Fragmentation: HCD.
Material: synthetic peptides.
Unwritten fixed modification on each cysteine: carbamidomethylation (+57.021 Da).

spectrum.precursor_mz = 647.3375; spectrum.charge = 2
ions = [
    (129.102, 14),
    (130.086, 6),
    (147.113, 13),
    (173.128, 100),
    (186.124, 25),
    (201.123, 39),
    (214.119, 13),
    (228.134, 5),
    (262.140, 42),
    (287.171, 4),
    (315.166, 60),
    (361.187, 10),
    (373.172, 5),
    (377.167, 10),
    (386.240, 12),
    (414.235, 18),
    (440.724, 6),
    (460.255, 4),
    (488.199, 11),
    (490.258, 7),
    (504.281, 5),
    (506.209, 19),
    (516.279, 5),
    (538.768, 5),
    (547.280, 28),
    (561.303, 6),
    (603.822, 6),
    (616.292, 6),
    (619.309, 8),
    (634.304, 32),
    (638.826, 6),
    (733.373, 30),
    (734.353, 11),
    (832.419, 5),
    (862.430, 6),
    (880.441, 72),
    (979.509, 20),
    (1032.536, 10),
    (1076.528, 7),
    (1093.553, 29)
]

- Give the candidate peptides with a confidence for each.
  #1 SLNVFVKEDDK | 99%

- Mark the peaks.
  173.13,a2
880.44,y7
315.17,b3
262.14,y2
201.12,b2
634.30,y5
733.37,y6
1093.55,y9
547.28,y9++
186.12,int. NV-CO
979.51,y8
506.21,y4
414.24,b4
129.10,y1-H2O
147.11,y1
214.12,int. NV
386.24,a4
488.20,y4-H2O
1032.54,b9
361.19,int. NVF
377.17,y3
1076.53,y9-NH3
490.26,y8++
440.72,y7++
561.30,b5
130.09,y1-NH3
638.83,prec-NH3++
862.43,y7-H2O
603.82,y10++
616.29,y5-H2O
228.13,int. LN
538.77,y9-NH3++
373.17,int. KED
504.28,int. FVKE
287.17,a3
460.26,int. NVFV